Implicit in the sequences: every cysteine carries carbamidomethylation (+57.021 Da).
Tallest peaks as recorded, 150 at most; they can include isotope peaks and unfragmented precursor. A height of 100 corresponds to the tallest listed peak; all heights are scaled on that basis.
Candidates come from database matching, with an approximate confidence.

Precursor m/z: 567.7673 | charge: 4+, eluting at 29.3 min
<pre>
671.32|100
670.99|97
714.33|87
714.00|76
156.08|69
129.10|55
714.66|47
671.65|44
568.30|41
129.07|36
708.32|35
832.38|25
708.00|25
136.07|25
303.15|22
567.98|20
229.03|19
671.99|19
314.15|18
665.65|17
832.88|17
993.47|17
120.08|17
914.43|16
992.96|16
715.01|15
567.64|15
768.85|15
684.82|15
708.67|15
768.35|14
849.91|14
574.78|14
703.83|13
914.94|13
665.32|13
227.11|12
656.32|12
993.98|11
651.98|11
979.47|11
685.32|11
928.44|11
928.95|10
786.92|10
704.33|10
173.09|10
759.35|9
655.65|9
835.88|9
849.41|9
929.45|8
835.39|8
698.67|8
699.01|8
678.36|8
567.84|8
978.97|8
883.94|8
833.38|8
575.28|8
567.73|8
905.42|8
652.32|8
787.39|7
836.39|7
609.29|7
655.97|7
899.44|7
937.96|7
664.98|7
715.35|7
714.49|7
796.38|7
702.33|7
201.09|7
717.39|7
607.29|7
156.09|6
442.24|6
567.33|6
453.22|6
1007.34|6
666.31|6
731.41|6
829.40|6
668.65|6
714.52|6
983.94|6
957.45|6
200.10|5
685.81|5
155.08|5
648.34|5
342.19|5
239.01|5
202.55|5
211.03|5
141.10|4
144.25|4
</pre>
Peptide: GAEGQRPGFGYGGRASDYKSAH
Probability correct: 99%
Mods: none
Chemical formula: C97H142N32O32
Explained intensity: 55%
Source protein: Myelin basic protein (MBP, P02686)
Protein's organism: Homo sapiens
Measured neutral mass: 2267.040 Da
Termini: one end was not made by the enzyme
What each peak is: 120.08 Imm-F | 129.07 b2 | 136.07 Imm-Y | 155.08 internal PG | 156.08 y1 | 173.09 internal AE-28 | 201.09 internal AE | 227.11 y2 | 303.15 y5^2 | 314.15 y3 | 342.19 internal GQR | 442.24 y4 | 574.78 y11^2 | 575.28 y11^2 M+1 | 609.29 y17^3 | 651.98 y18^3 | 652.32 y18^3 M+1 | 670.99 y19^3 | 671.32 y19^3 M+1 | 671.65 y19^3 M+2 | 671.99 y19^3 M+3 | 684.82 y13^2 | 685.32 y13^2 M+1 | 702.33 y6-18 | 714.00 y20^3 | 714.33 y20^3 M+1 | 714.66 y20^3 M+2 | 832.38 b17^2 | 832.88 b17^2 M+1 | 833.38 b17^2 M+2 | 835.39 y16^2 | 835.88 y16^2 M+1 | 836.39 y16^2 M+2 | 929.45 a10 | 957.45 b10

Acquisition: Source species: Homo sapiens. Recorded for this sample: material: frontal cortex; clinical group: Alzheimer's disease. Enzyme used for proteolysis: Lys-N. Instrument: Orbitrap Eclipse; fragmentation: HCD.